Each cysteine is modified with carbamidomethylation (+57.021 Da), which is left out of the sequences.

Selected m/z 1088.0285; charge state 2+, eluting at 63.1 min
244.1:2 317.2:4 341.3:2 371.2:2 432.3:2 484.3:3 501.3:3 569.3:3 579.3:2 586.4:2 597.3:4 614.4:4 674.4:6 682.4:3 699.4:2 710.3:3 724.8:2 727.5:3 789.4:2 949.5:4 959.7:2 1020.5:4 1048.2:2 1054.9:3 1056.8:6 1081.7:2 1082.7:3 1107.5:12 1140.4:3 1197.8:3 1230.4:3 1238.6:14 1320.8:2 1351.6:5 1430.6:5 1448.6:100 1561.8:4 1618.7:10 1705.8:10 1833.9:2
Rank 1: ILNESGLPIMSACDLEDAAR, probability 99%
Modified residues: only the fixed ones
Elemental formula: C90H151N25O33S2
Monoisotopic mass: 2174.0348 Da
Mass error: +3.5 ppm
Bond coverage: 14 of 19
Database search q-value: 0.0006
Species: Pogona vitticeps
Observed mass: 2174.042 Da
Residues whose order the peaks leave open: I1-N3, L15-E16, A18-R20
Annotated peaks:
317.2 y3
432.3 y4
674.4 y6
789.4 y7
949.5 y8
1020.5 y9
1107.5 y10
1238.6 y11
1351.6 y12
1448.6 y13
724.8 y13(2+)
1561.8 y14
1618.7 y15
1705.8 y16
341.3 b3
614.4 b6
727.5 b7
1430.6 y13-H2O
597.3 b6-NH3
710.3 b7-NH3
586.4 a6
699.4 a7

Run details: Species of origin: Pogona vitticeps. Proteins were cut into peptides with trypsin. Spectrometer: Orbitrap Fusion Lumos. Low-resolution MS/MS; allow 0.5 m/z on fragment masses.